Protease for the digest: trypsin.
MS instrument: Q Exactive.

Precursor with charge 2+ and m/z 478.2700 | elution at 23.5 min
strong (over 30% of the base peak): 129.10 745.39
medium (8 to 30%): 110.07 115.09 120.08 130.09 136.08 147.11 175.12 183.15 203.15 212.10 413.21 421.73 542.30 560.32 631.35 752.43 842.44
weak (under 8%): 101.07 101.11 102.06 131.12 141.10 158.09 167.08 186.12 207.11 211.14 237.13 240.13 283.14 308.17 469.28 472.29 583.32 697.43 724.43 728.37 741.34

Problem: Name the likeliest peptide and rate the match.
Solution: LPNAGTQVR
Match confidence: confident, 99%

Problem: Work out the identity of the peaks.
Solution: imm. Q = 101.07, y1-NH3 = 158.09, y1 = 175.12, a2 = 183.15, b2 = 211.14, internal PNA = 283.14, y8-NH3 2+ = 413.21, y8 2+ = 421.73, y5 = 560.32, y6 = 631.35, y7-NH3 = 728.37, y7 = 745.39

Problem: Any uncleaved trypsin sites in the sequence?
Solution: There are none.

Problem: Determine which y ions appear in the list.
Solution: y1, y5, y6, y7 and y8.